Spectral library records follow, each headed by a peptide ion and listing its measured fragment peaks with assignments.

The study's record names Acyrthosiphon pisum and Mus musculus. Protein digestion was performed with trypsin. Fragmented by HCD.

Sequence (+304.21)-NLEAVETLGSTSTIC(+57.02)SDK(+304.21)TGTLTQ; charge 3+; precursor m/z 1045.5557
110.071 (11%) | 120.081 (5%) | 136.076 (9%) | 147.076 (29%) [y1] | 171.077 (10%) |
171.113 (5%) [internal AV] | 175.119 (7%) | 178.053 (18%) | 187.144 (9%) [internal TL-CO] | 195.076 (5%) |
210.025 (13%) | 213.087 (12%) | 215.139 (10%) [internal TL] | 228.098 (5%) | 229.118 (5%) [internal VE] |
230.114 (6%) [y2-H2O] | 230.170 (12%) | 231.098 (8%) [y2-NH3] | 248.124 (40%) [y2] | 254.150 (5%) [internal TLG-H2O] |
272.161 (6%) [internal TLG] | 305.215 (14%) [cleaved tag] | 312.155 (8%) | 330.141 (5%) | 331.196 (7%) |
341.182 (3%) | 343.197 (4%) [y3-H2O] | 348.257 (10%) | 355.198 (4%) | 361.209 (4%) [y3] |
366.714 (20%) | 373.209 (5%) [internal TGTL] | 383.193 (4%) | 388.288 (13%) | 416.249 (34%) |
418.299 (5%) | 419.258 (12%) [b1] | 451.320 (9%) | 480.770 (20%) | 522.289 (33%) |
531.294 (31%) | 532.342 (14%) [b2] | 564.833 (4%) | 578.831 (30%) | 587.836 (5%) |
607.341 (4%) | 616.347 (13%) | 620.326 (4%) [y6] | 635.368 (4%) [internal SDK(+304.21)] | 661.385 (44%) [b3] |
701.382 (5%) | 731.420 (3%) | 732.422 (100%) [b4] | 777.412 (3%) | 795.399 (8%) [internal C(+57.02)SDK(+304.21)] |
803.496 (5%) [a5] | 831.490 (75%) [b5] | 894.487 (3%) | 896.447 (8%) | 932.538 (3%) [a6] |
953.469 (4%) | 960.533 (58%) [b6] | 1009.534 (4%) | 1017.549 (4%) | 1036.504 (7%) |
1043.571 (35%) [b7-H2O] | 1052.628 (11%) [y7] | 1054.518 (7%) | 1061.581 (41%) [b7] | 1149.577 (4%) |
1156.655 (15%) [b8-H2O] | 1166.585 (3%) | 1167.598 (8%) | 1168.584 (5%) | 1174.665 (19%) [b8] |
1231.687 (19%) [b9] | 1236.682 (4%) [y9-H2O] | 1244.671 (4%) | 1254.689 (12%) [y9] | 1258.669 (9%) |
1268.644 (10%) | 1300.712 (4%) [b10-H2O] | 1309.188 (5%) | 1318.724 (5%) [b10] | 1319.725 (6%) [b10 M+1] |
1337.699 (5%) | 1388.223 (4%) | 1396.709 (6%) [y10-H2O] | 1397.708 (7%) [y10-H2O M+1] | 1401.761 (3%) [b11-H2O] |
1402.762 (3%) [b11-H2O M+1] | 1414.717 (24%) [y10] | 1515.749 (5%) | 1516.748 (6%) | 1527.803 (6%) [y11] |
1528.807 (7%) [y11 M+1] | 1589.834 (3%) [b13-H2O] | 1590.840 (4%) [b13-H2O M+1] | 1628.845 (4%) [y12] | 1629.849 (5%) [y12 M+1]
How sure: near certain, 99%

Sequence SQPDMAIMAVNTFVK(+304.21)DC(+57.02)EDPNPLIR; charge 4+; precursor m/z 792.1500
110.071 (5%) | 120.081 (18%) [F immonium] | 136.076 (4%) | 141.102 (2%) | 143.118 (2%) [internal AV-CO] |
155.118 (2%) | 164.034 (4%) | 171.076 (2%) | 171.113 (2%) [internal AV] | 175.090 (2%) [internal MA-CO] |
175.119 (12%) [y1] | 178.053 (3%) | 181.061 (15%) | 183.113 (2%) | 183.149 (2%) [internal PL-CO] |
185.092 (3%) [internal PD-CO] | 188.103 (4%) [a2] | 198.087 (5%) [b2-H2O] | 199.071 (5%) [b2-NH3] | 200.139 (11%) |
203.085 (4%) [internal MA] | 210.025 (3%) | 211.144 (2%) [internal PL] | 212.103 (3%) [internal PN] | 213.087 (17%) [internal PD] |
214.119 (2%) [internal VN] | 216.098 (29%) [b2] | 219.149 (2%) | 221.129 (2%) | 228.134 (4%) |
230.114 (2%) | 230.170 (5%) | 284.124 (2%) | 288.203 (3%) [y2] | 305.215 (5%) [cleaved tag] |
316.169 (4%) [internal MAI] | 318.112 (3%) [internal DMA] | 344.128 (15%) [internal PDM] | 387.170 (4%) | 387.206 (2%) [internal AIMA] |
388.288 (6%) | 415.165 (24%) [internal PDMA] | 451.320 (6%) | 461.304 (3%) | 481.313 (4%) [y4-NH3] |
498.340 (9%) [y4] | 500.254 (6%) | 528.249 (11%) [internal PDMAI] | 532.378 (2%) [internal VK(+304.21)] | 546.206 (2%) |
548.337 (3%) [internal K(+304.21)D] | 565.366 (2%) | 583.291 (3%) | 599.286 (2%) | 612.245 (4%) [b6-H2O] |
612.384 (2%) [y5] | 617.243 (3%) | 630.255 (4%) [b6] | 647.404 (3%) [internal VK(+304.21)D] | 659.290 (6%) [internal PDMAIM] |
679.447 (2%) [internal FVK(+304.21)] | 692.410 (2%) [y6-NH3] | 702.332 (2%) | 709.436 (100%) [y6] | 725.330 (3%) [b7-H2O] |
730.327 (9%) | 743.339 (8%) [b7] | 794.473 (2%) [internal FVK(+304.21)D] | 824.463 (8%) [y7] | 829.396 (4%) |
830.936 (16%) [y11²⁺] | 874.378 (2%) [b8] | 880.471 (14%) [y12²⁺] | 894.538 (2%) | 945.417 (2%) [b9] |
952.437 (8%) | 953.505 (5%) [y8] | 954.005 (10%) [y13²⁺] | 1004.529 (5%) [y14²⁺] | 1009.573 (2%) |
1026.473 (2%) [b10-H2O] | 1051.505 (6%) | 1052.531 (3%) | 1053.043 (6%) [y15-NH3²⁺] | 1061.551 (9%) [y15²⁺] |
1102.581 (2%) [y16-NH3²⁺] | 1111.086 (2%) [y16²⁺] | 1111.588 (4%) [y16²⁺ M+1] | 1113.537 (11%) [y9] | 1138.095 (3%) [y17-NH3²⁺] |
1146.604 (3%) [y17²⁺] | 1198.575 (4%) | 1203.616 (3%) [y18-NH3²⁺] | 1212.123 (4%) [y18²⁺] | 1228.564 (8%) [y10] |
1299.623 (3%) | 1413.666 (4%) | 1505.745 (2%) | 1604.818 (2%) | 1605.816 (2%)
How sure: near certain, 99%

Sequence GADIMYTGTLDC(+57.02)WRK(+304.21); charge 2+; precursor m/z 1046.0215
110.071 (4%) | 116.281 (5%) | 136.076 (8%) [Y immonium] | 172.108 (4%) | 173.150 (5%) |
175.119 (4%) | 178.053 (7%) | 201.123 (22%) | 210.025 (4%) | 217.137 (6%) |
229.118 (5%) | 230.170 (18%) | 244.093 (100%) [b3] | 245.132 (6%) | 267.116 (6%) |
282.109 (8%) | 295.111 (5%) | 305.214 (11%) [cleaved tag] | 329.182 (54%) [a4] | 357.177 (41%) [b4] |
362.135 (4%) | 367.198 (6%) | 375.133 (15%) | 388.288 (8%) | 395.193 (10%) |
407.156 (6%) | 412.219 (11%) | 451.320 (21%) [y1] | 460.223 (11%) [a5] | 475.219 (5%) |
477.269 (18%) | 488.217 (13%) [b5] | 521.228 (6%) | 538.197 (7%) | 590.395 (7%) [y2-NH3] |
607.421 (6%) [y2] | 670.360 (5%) [y8²⁺] | 670.860 (6%) [y8²⁺ M+1] | 720.883 (5%) [y9²⁺] | 721.384 (9%) [y9²⁺ M+1] |
776.474 (5%) [y3-NH3] | 781.390 (5%) | 793.500 (7%) [y3] | 798.415 (22%) | 799.415 (23%) |
802.414 (8%) [y10²⁺] | 802.916 (21%) | 867.935 (5%) [y11²⁺] | 868.436 (22%) | 907.406 (4%) |
924.979 (29%) | 936.505 (9%) [y4-NH3] | 953.531 (46%) [y4] | 982.491 (8%) | 1008.456 (4%) |
1009.456 (5%) | 1028.514 (4%) | 1037.516 (12%) [parent-NH3²⁺] | 1051.533 (8%) [y5-NH3] | 1068.559 (17%) [y5] |
1171.517 (4%) | 1172.523 (5%) | 1181.643 (13%) [y6] | 1182.646 (14%) [y6 M+1] | 1282.692 (10%) [y7] |
1283.693 (16%) [y7 M+1] | 1303.564 (5%) | 1322.689 (7%) [y8-NH3] | 1323.688 (9%) [y8-NH3 M+1] | 1339.712 (45%) [y8] |
1340.715 (66%) [y8 M+1] | 1397.740 (6%) | 1423.741 (10%) [y9-NH3] | 1424.736 (11%) [y9-NH3 M+1] | 1440.759 (45%) [y9] |
1441.762 (90%) | 1448.707 (4%) | 1449.709 (9%) | 1560.798 (4%) | 1580.750 (8%) |
1586.808 (8%) [y10-NH3] | 1587.802 (8%) [y10-NH3 M+1] | 1603.823 (31%) [y10] | 1604.825 (83%) | 1641.721 (8%) |
1658.733 (5%) | 1659.733 (24%) | 1676.812 (4%) | 1692.834 (8%) | 1693.833 (23%) |
1717.854 (4%) | 1734.862 (11%) [y11] | 1735.865 (46%) | 1862.870 (8%) | 1918.903 (7%) |
1919.895 (12%) | 1930.903 (4%) | 1935.913 (12%) | 1936.918 (61%) | 1964.912 (4%)
How sure: near certain, 99%

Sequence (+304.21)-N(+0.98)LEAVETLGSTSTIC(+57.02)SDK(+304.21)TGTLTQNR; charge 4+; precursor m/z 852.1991
110.071 (2%) | 124.009 (2%) | 124.065 (2%) | 136.076 (2%) | 143.118 (3%) [internal AV-CO] |
167.081 (3%) | 171.076 (3%) | 171.113 (3%) [internal AV] | 175.119 (6%) [y1] | 185.092 (2%) |
187.144 (7%) [internal TL-CO] | 195.076 (7%) | 213.087 (11%) [internal ET-H2O] | 215.139 (3%) [internal TL] | 228.098 (2%) |
229.118 (5%) [internal VE] | 230.170 (6%) | 231.098 (3%) [internal ET] | 272.136 (2%) [y2-NH3] | 272.161 (3%) [internal TLG] |
280.166 (2%) | 289.162 (3%) [y2] | 300.155 (2%) [internal EAV] | 305.215 (4%) [cleaved tag] | 312.155 (7%) [internal VET-H2O] |
330.166 (2%) [internal VET] | 331.688 (4%) | 341.182 (2%) | 348.257 (2%) | 367.206 (16%) |
383.193 (2%) | 388.288 (2%) | 416.741 (18%) | 417.220 (3%) [y3] | 420.242 (18%) [b1] |
451.320 (2%) | 481.262 (8%) | 508.784 (2%) | 518.268 (6%) [y4] | 522.781 (12%) |
531.786 (13%) | 533.326 (11%) [b2] | 534.303 (2%) | 565.326 (4%) | 579.323 (7%) |
616.839 (3%) | 631.353 (5%) [y5] | 634.374 (2%) [a3] | 661.362 (2%) | 661.890 (16%) [y9²⁺] |
662.366 (36%) [b3] | 705.411 (4%) [a4] | 715.397 (3%) [b4-H2O] | 719.404 (5%) [y10²⁺] | 732.402 (7%) [y6] |
733.405 (100%) [b4] | 762.919 (11%) [y11²⁺] | 789.422 (10%) [y7] | 804.479 (4%) [a5] | 814.465 (2%) [b5-H2O] |
820.430 (5%) | 831.473 (2%) | 832.474 (49%) [b5] | 833.929 (2%) [y12-H2O²⁺] | 834.426 (3%) [y12-NH3²⁺] |
842.935 (28%) [y12²⁺] | 890.470 (9%) [y8] | 899.477 (15%) [y13²⁺] | 933.524 (2%) [a6] | 950.001 (14%) [y14²⁺] |
961.517 (27%) [b6] | 975.507 (2%) | 984.511 (2%) [y15-H2O²⁺] | 993.517 (21%) [y15²⁺] | 1018.537 (2%) |
1026.536 (2%) | 1035.036 (2%) [y16-H2O²⁺] | 1044.041 (12%) [y16²⁺] | 1044.551 (32%) [b7-H2O] | 1062.565 (14%) [b7] |
1069.547 (4%) | 1078.552 (2%) [y17-H2O²⁺] | 1087.557 (13%) [y17²⁺] | 1098.057 (6%) | 1107.062 (8%) [y18-H2O²⁺] |
1116.067 (44%) [y18²⁺] | 1157.638 (2%) [b8-H2O] | 1167.662 (2%) | 1172.610 (6%) [y19²⁺] | 1175.649 (3%) [b8] |
1214.630 (2%) [y20-NH3²⁺] | 1223.133 (3%) [y20²⁺] | 1223.635 (5%) [y20²⁺ M+1] | 1232.670 (3%) [b9] | 1279.150 (2%) [y21-NH3²⁺] |
1287.653 (2%) [y21²⁺] | 1322.773 (3%) [y9] | 1524.841 (2%) [y11] | 1529.744 (2%) | 1684.862 (2%) [y12]
How sure: near certain, 99%